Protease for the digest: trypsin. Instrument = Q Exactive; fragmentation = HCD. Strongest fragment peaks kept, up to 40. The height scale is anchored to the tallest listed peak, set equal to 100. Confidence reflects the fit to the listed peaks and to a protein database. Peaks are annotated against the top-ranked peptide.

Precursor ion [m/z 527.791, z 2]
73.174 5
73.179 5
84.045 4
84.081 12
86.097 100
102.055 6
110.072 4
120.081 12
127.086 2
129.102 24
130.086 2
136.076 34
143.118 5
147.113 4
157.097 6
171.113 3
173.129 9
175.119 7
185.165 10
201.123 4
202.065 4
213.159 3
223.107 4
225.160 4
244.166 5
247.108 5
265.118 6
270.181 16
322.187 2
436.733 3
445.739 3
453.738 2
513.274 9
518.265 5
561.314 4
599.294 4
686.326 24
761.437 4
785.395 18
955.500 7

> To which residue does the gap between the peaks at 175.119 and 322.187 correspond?
Difference 147.068, in line with phenylalanine (F) (residue mass 147.068).

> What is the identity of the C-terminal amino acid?
That is arginine (R).

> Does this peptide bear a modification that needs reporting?
No, nothing to report.

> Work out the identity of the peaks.
86.10 imm(L/I), 120.08 imm(F), 129.10 a2, 136.08 imm(Y), 143.12 int GI-CO, 157.10 b2, 171.11 int GI, 175.12 y1, 185.17 int IV-CO, 213.16 int IV, 270.18 b3, 322.19 y2, 599.29 y4, 686.33 y5, 785.40 y6, 955.50 y8

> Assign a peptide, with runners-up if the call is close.
VGIVSNYFR (0.90)

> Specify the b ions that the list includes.
b2 and b3.